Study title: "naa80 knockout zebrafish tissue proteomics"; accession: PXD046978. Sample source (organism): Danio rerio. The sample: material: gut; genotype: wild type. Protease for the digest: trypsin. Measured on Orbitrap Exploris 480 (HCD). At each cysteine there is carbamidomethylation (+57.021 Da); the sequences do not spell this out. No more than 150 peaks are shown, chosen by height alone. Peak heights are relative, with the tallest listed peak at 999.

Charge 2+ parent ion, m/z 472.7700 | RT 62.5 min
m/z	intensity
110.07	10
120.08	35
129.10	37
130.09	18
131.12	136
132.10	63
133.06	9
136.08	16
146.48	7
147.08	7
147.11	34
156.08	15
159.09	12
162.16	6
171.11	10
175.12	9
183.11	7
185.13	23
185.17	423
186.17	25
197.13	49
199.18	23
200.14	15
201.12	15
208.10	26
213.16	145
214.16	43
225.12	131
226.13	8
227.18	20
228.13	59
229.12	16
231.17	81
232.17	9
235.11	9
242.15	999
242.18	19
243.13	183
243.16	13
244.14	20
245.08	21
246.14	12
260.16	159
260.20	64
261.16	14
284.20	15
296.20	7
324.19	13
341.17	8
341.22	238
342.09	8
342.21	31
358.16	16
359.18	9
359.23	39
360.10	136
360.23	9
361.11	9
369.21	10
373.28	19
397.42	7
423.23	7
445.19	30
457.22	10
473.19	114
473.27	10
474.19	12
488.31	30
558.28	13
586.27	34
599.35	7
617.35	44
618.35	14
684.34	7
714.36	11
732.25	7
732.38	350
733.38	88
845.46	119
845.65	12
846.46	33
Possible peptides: {"VIDEDILK": 0.99}
Chemical formula: C42H73N9O15
Intensity explained: 38%
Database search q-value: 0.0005
From protein: Hydroxysteroid dehydrogenase-like protein 2 (hsdl2, Q6P5L8)
Species: Danio rerio
Precursor neutral mass: 943.525 Da
Specificity: one end was not made by the enzyme
Residues whose order the peaks leave open: none
Peak identities:
| m/z | ion |
|---|---|
| 129.10 | y1-H2O |
| 130.09 | y1-NH3 |
| 147.11 | y1 |
| 185.17 | a2 |
| 186.17 | a2 13C |
| 213.16 | b2 |
| 260.20 | y2 |
| 342.09 | int DED-H2O |
| 358.16 | int IDE |
| 360.10 | int DED |
| 361.11 | int DED 13C |
| 373.28 | y3 |
| 423.23 | y7++ |
| 473.19 | int IDED |
| 474.19 | int IDED 13C |
| 488.31 | y4 |
| 617.35 | y5 |
| 618.35 | y5 13C |
| 714.36 | y6-H2O |
| 732.38 | y6 |
| 733.38 | y6 13C |
| 845.46 | y7 |
| 846.46 | y7 13C |